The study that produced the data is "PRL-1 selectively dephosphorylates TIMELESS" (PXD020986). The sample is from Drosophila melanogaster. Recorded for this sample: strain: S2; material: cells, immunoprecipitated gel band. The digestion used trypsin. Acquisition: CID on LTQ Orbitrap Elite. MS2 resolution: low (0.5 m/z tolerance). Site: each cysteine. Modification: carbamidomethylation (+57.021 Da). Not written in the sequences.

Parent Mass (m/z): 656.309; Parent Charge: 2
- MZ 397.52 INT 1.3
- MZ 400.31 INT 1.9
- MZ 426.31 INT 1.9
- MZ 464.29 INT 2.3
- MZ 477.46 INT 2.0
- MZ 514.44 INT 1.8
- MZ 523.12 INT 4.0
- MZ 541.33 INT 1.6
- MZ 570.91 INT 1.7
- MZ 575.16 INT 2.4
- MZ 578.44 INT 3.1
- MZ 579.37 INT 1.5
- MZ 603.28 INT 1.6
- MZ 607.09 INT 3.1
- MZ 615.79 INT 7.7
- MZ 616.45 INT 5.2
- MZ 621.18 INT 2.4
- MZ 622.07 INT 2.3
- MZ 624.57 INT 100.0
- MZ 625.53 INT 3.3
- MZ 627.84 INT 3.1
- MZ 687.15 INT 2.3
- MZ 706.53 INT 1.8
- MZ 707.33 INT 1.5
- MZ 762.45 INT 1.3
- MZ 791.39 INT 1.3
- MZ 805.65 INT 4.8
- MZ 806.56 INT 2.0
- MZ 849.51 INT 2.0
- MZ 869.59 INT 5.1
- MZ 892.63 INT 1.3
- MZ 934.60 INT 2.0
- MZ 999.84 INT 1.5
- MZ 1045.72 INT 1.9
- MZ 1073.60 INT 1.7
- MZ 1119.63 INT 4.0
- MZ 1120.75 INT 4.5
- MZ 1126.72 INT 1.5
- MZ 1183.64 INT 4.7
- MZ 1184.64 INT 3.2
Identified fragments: y4 = 464.29; y7 = 869.59; b10-18 = 1119.63; b10-17 = 1120.75; y10 = 1183.64; y10 M+1 = 1184.64
Likeliest peptide: KGQEYQNAM(+15.99)AR
Confidence in the match: 90%
Modifications: oxidation on M9; Backbone bonds with an ion: 3 of 10; Source protein: Protein timeless (tim, P49021); Location: 313-323; Stretches of unproven order: G2-E4, Y5-N7, A8-R11